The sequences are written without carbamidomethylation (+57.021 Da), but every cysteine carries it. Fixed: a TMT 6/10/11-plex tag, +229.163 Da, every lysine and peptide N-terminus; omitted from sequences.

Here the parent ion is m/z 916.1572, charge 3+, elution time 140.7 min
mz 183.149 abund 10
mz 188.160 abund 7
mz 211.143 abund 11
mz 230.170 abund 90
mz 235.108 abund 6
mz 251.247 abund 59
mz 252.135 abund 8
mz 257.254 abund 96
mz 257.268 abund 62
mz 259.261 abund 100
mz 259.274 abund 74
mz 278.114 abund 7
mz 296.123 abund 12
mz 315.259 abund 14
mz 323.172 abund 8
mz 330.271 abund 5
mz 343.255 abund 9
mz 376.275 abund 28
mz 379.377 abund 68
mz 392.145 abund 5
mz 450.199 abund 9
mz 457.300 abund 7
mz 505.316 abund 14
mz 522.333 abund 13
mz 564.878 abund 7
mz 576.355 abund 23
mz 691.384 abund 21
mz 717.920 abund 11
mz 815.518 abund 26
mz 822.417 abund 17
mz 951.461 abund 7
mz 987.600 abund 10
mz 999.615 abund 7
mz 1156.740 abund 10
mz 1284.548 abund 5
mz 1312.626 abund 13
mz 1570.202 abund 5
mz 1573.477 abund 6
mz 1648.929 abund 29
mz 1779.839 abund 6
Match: INKQTLYDVDFEMDAEK (prob. 0.99)
Mods: only the fixed ones
Molecular formula: C114[13C]12H199N24[15N]3O38S
Theoretical neutral mass: 2745.4504 Da
Cleavages seen: 12 of 16
Matched peaks: {"230.170": "intact tag", "1648.929": "b10", "376.275": "y1", "576.355": "y3", "691.384": "y4", "822.417": "y5", "505.316": "y2", "315.259": "a1", "1312.626": "y9", "522.333": "b5 2+", "717.920": "b8 2+", "1156.740": "b6", "343.255": "b1", "951.461": "y6", "457.300": "b2", "392.145": "internal DFE"}

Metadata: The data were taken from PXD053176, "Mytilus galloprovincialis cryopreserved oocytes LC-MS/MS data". Sample organism: Mytilus galloprovincialis. The sample: material: oocytes; multiplexed conditions: seawater control, DMSO 1.5 M, ethylene glycol 1.5 M, each cryoprotectant with flash freezing or monitored slow freezing; fraction: 5. Enzyme used for proteolysis: trypsin. Note that the instrument was LTQ Orbitrap Elite.